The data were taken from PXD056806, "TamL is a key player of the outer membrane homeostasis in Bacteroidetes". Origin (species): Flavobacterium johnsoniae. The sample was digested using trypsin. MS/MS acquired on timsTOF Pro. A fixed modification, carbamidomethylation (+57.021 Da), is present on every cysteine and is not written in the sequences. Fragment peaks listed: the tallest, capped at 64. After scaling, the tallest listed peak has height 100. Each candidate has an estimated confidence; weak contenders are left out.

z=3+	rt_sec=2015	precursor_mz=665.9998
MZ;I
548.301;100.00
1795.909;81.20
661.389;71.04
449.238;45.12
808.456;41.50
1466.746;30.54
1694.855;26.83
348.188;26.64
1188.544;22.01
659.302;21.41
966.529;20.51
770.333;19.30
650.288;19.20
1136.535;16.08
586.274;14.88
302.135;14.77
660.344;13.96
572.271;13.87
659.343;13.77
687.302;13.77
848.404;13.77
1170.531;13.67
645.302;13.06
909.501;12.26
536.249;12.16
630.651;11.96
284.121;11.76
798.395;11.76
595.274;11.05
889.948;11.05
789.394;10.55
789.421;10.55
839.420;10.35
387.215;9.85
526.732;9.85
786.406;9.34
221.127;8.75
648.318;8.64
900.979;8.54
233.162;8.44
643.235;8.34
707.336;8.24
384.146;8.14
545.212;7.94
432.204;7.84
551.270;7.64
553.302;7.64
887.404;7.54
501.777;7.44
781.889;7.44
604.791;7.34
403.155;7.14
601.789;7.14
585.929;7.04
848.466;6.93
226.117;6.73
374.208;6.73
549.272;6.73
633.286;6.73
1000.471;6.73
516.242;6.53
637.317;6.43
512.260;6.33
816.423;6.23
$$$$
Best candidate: AETVEKQEDGTFIVTSNK (99%)
Modifications: none
Calculated mass: 1994.9797 Da
Precursor mass error: -1.0 ppm
Bonds covered: 12 of 17
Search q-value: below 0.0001
Organism: Flavobacterium johnsoniae
Measured neutral mass: 1994.978 Da
Order not shown by the fragments: A1-E2, K6-Q7, E8-D9, S16-K18
Ion assignments: 548.30: y5, 1795.91: y16, 661.39: y6, 449.24: y4, 808.46: y7, 1466.75: y13, 1694.86: y15, 348.19: y3, 1188.54: b11, 659.30: b12-H2O^2, 966.53: y9, 302.14: b3, 1170.53: b11-H2O, 909.50: y8, 284.12: b3-H2O, 798.40: y14^2, 889.95: y16-NH3^2, 789.39: y14-H2O^2, 839.42: y15-NH3^2, 786.41: b7, 432.20: y4-NH3